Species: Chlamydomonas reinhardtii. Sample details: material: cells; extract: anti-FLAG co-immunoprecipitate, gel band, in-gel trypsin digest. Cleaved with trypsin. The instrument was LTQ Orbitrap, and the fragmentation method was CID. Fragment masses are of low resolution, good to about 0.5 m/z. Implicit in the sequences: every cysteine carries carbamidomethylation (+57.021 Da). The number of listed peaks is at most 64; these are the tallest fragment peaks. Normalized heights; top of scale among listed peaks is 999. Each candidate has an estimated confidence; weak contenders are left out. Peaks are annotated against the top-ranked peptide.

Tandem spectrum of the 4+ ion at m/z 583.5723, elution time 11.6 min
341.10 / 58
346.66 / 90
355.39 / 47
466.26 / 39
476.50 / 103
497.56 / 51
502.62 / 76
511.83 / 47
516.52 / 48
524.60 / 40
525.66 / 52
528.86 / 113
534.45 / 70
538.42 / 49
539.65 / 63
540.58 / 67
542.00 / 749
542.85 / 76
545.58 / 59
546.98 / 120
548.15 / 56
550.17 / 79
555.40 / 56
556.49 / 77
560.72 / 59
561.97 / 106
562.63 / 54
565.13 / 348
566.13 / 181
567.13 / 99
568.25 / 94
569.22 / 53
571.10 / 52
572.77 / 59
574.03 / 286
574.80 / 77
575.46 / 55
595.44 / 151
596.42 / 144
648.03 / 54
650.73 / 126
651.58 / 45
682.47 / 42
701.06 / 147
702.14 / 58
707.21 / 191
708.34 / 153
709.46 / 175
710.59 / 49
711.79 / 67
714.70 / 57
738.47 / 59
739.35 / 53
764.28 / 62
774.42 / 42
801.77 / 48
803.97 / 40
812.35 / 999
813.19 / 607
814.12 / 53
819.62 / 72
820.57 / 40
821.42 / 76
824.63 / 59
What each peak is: 528.86 is y8^2; 542.00 is y13^3; 595.44 is y4 or b5; 650.73 is y10^2 or y16^3; 812.35 is y13^2
Candidate sequences:
* QRPNVIPIIEDARHPQ(+0.98)KYR [40%]
Measured neutral mass: 2330.260 Da